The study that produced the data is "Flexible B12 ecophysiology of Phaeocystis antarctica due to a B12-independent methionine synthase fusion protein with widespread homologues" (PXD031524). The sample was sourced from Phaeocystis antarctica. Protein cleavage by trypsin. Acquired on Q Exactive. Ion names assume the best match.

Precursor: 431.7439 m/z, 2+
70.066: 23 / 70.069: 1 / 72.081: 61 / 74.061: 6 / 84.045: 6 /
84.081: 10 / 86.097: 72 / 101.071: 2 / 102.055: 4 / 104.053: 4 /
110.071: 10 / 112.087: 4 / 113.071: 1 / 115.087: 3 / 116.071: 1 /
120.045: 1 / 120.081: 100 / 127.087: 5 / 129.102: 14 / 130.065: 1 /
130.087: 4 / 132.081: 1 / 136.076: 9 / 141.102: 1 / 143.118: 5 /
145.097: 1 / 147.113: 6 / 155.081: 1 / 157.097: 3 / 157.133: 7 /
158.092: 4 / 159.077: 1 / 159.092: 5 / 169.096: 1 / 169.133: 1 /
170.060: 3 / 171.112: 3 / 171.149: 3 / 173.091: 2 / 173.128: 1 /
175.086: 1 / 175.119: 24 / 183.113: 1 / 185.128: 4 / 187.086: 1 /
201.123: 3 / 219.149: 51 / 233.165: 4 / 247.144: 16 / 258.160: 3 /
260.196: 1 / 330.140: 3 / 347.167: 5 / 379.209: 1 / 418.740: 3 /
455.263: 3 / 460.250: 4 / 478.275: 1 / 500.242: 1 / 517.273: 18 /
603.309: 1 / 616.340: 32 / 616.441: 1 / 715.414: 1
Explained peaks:
120.081: imm(F)
86.097: imm(L/I)
72.081: imm(V)
219.149: a2
616.340: y6
175.119: y1
517.273: y5
247.144: b2
129.102: internal VG-CO
347.167: y3
143.118: internal GL-CO
158.092: y1-NH3
460.250: y4
112.087: imm(R-NH3)
171.112: internal GL
157.097: internal VG
330.140: y3-NH3
715.414: y7
500.242: y5-NH3
Suggested sequence: FVVGLGDR
Match confidence: confident, 99%
Formula: C39H63N11O11 | Theoretical neutral mass: 861.4709 Da | Mass error: +2.8 ppm | Explained intensity: 73% | Bonds covered: 6 of 7 | Organism: Phaeocystis antarctica | Precursor neutral mass: 861.473 Da